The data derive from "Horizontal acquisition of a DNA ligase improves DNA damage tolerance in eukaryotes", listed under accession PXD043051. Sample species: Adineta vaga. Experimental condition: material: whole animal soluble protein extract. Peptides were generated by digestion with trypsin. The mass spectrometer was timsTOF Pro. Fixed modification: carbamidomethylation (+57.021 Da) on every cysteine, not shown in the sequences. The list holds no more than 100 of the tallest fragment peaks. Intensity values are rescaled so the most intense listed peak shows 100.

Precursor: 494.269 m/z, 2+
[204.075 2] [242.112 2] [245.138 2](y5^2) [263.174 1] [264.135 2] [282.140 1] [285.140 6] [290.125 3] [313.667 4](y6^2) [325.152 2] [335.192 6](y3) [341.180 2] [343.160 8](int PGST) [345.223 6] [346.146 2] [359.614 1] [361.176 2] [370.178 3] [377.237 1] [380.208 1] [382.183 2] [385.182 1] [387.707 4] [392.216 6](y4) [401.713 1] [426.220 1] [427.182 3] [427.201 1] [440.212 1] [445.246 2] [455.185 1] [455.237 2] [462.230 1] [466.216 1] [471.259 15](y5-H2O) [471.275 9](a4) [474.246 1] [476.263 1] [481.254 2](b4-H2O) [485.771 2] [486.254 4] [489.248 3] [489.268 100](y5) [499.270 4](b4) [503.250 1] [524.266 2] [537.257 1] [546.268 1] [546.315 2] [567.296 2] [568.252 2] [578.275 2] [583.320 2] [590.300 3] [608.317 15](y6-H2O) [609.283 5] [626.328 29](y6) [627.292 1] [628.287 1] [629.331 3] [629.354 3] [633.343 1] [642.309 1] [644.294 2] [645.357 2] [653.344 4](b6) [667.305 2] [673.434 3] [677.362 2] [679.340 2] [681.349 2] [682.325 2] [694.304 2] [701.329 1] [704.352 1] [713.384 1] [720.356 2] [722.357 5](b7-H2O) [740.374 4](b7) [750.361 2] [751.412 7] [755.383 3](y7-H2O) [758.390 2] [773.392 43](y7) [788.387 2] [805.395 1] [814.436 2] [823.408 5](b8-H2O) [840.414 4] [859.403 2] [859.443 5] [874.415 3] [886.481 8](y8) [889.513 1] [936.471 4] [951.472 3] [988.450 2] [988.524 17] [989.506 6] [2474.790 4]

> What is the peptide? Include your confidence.
TLFHPGSTK
Match probability: 99%

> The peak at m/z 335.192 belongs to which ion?
The peak at m/z 335.192 is assigned to y3, which represents the last 3 residues (STK), charge 1+.

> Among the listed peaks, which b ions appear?
b4, b6 and b7.

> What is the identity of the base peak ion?
That peak, m/z 489.268, is y5: the last 5 residues (PGSTK), charge 1+.

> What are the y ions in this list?
y3, y4, y5, y6, y7 and y8.